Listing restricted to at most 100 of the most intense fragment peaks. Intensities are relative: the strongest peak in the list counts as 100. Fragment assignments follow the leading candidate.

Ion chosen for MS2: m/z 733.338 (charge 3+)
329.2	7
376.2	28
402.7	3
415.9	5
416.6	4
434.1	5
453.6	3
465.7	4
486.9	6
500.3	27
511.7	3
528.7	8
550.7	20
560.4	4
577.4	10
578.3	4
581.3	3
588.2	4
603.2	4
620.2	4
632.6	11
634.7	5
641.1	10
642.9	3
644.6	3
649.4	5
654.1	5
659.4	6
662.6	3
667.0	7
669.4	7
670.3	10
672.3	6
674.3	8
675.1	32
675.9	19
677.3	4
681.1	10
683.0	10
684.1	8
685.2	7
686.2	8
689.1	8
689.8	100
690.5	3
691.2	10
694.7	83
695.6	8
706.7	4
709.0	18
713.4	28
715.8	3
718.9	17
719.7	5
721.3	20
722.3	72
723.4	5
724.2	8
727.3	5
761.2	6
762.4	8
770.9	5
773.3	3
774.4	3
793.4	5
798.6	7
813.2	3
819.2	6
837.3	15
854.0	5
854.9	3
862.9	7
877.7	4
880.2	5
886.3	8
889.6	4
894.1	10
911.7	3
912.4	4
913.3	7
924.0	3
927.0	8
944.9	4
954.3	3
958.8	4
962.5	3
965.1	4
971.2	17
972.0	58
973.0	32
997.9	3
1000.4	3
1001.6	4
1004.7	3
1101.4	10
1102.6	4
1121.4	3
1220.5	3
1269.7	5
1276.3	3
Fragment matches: 376.2: y1 +K[TMT6plex], 722.3: y4 +C[Carbamidomethyl]GE, 837.3: y5 +D, 1000.4: y6 +Y, 1101.4: y7 +T, 634.7: y8++ +S[Phospho], 762.4: y10++ +RV, 329.2: b1 +[TMT6plex]-V, 560.4: b3 +C[Carbamidomethyl]A, 675.1: b4 +D, 681.1: b9++, 713.4: y10-H3PO4++, 886.3: y13-H3PO4++, 500.3: b7-H3PO4++, 550.7: b8-H3PO4++, 689.8: b10-H3PO4++, 862.9: b13-H3PO4++, 723.4: y4 isotope
Proposed peptide: [TMT6plex]-VC[Carbamidomethyl]ADRVS[Phospho]TYDC[Carbamidomethyl]GEK[TMT6plex] (medium, 70%); alternatively [TMT6plex]-VC[Carbamidomethyl]ADRVST[Phospho]YDC[Carbamidomethyl]GEK[TMT6plex] (very low, 25%)
From protein: Molybdenum cofactor sulfurase (MOCOS, Q96EN8)
Species: Homo sapiens

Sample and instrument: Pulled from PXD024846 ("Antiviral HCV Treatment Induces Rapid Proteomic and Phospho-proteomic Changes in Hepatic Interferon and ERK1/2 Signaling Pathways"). Species sampled: Homo sapiens. Lysates reduced, alkylated, methanol/chloroform precipitated, LysC/trypsin digested, TMT10plex labelled, pooled; Fe-NTA phosphopeptide enrichment; nanoLC C18 Orbitrap, SPS-MS3 (HCD) and a second HCD-MS2 ion-trap analysis. Experimental condition: material: liver biopsy; clinical group: chronic hepatitis C virus infection; treatment: before and after direct-acting antiviral therapy mixed in TMT plex. Measurements were performed with Orbitrap Fusion as the instrument. MS2 resolution: low (0.5 m/z tolerance).